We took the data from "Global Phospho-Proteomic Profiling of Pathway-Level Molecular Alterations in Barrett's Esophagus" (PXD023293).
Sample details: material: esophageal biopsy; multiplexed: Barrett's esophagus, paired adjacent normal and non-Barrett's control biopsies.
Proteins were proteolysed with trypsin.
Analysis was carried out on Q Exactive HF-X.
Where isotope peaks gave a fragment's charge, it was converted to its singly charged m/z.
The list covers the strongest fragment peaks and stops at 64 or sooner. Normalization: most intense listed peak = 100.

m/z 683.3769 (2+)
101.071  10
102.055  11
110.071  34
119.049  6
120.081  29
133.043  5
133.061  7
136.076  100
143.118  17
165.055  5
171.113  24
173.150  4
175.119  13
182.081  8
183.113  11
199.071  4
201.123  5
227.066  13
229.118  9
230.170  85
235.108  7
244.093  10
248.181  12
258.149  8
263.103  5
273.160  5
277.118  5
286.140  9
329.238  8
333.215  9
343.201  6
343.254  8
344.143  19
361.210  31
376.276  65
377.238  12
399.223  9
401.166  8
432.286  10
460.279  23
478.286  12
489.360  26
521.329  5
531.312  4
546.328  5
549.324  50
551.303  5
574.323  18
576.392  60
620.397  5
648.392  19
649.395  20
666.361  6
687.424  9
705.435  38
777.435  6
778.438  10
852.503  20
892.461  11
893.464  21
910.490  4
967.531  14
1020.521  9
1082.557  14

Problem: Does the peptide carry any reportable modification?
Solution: Yes: a TMT 6/10/11-plex tag on K10.

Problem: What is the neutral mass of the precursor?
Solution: 1364.739 Da, where the mass equals 2 times (m/z − 1.00728).

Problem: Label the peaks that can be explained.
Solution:
- imm E, 102.055
- imm F, 120.081
- a_2, 143.118
- b_2, 171.113
- intact tag, 230.170
- GLD internal, 286.140
- LDD internal, 344.143
- y_1, 376.276
- b_4, 399.223
- GLDD internal, 401.166
- y_2, 489.360
- y_3, 576.392
- y_4-H2O, 687.424
- y_4, 705.435
- y_5, 852.503
- y_6, 967.531
- y_7, 1082.557

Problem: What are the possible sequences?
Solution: LGLDDFESLK[TMT6plex]
Posterior probability: 99%

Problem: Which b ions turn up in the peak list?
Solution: b2 and b4.

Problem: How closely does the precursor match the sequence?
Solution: Error +0.2 ppm vs. calculated m/z 683.3768.